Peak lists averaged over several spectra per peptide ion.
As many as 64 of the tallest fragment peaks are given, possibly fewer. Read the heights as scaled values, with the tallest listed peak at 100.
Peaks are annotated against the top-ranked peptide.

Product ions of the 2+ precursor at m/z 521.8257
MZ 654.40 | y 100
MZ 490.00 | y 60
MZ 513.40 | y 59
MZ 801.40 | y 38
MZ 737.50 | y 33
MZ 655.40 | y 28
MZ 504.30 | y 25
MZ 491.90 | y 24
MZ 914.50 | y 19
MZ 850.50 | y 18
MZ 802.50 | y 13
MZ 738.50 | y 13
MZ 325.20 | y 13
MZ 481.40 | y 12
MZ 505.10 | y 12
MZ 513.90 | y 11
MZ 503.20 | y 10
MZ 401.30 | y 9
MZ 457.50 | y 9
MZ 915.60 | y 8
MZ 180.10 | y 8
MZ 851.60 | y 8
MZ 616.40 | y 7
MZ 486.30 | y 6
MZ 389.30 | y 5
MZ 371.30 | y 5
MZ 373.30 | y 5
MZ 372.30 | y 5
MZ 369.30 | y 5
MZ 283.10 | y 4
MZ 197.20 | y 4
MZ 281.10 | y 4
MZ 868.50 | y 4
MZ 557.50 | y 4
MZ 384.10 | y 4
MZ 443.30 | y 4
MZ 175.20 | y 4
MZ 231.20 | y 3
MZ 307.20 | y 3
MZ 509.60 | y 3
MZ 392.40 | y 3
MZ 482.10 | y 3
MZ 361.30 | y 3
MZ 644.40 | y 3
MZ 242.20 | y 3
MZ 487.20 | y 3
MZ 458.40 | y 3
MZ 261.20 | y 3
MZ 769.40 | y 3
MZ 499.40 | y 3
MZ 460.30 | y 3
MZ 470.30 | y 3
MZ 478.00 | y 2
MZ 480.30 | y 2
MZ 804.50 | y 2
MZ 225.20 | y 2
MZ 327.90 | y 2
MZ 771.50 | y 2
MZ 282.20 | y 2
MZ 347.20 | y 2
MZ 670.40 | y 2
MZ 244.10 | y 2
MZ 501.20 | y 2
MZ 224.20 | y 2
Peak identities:
654.40  y6
801.40  y7
655.40  y6 isotope
914.50  y8
850.50  b8-H2O
802.50  y7 isotope
401.30  y7++
915.60  y8 isotope
389.30  b3
373.30  y3
868.50  b8
175.20  y1
242.20  b2
769.40  b7
225.20  b2-NH3
670.40  b6
224.20  b2-H2O
Best hit: KIM(+15.99)PAIVVR (confidence 0.99)
Modifications: oxidation on M3; Monoisotopic mass: 1041.6369 Da; Order taken from the database: P4-I6

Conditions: The sample under study is from Schizosaccharomyces pombe. Method used for fragmentation: CID. MS2 resolution: low (0.5 m/z tolerance).